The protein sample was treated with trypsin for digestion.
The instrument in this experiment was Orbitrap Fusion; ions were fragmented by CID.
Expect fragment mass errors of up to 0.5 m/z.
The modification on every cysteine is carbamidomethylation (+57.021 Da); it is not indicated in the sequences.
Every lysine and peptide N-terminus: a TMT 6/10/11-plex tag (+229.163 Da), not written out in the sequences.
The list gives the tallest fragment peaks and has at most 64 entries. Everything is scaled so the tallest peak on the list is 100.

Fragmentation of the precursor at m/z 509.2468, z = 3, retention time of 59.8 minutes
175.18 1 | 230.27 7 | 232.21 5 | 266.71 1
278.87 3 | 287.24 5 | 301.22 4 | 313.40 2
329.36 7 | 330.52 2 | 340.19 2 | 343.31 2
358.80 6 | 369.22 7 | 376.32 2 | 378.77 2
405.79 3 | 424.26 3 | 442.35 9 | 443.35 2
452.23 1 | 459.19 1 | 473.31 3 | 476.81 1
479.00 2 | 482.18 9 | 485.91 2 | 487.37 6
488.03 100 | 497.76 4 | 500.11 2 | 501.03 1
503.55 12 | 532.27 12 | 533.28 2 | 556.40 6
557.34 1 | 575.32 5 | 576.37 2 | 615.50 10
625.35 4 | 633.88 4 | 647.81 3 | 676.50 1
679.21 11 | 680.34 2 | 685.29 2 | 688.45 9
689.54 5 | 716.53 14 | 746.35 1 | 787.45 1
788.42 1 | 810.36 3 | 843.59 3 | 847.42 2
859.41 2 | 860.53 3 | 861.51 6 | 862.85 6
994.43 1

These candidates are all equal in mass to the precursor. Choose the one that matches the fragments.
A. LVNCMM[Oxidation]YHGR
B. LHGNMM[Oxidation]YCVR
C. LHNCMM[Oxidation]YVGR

A fits best.

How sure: 99%
Ion assignments:
y2: 232.21
y3: 369.22
y4: 532.27
y5: 679.21
y6: 810.36
y6^2: 405.79
y7^2: 485.91
b1: 343.31
b2: 442.35
b3: 556.40
b4: 716.53
b5: 847.42
b6^2: 497.76
b8^2: 647.81
a4: 688.45
parent-18^3: 503.55
b2+i: 443.35
y4+i: 533.28
b3+i: 557.34
y5+i: 680.34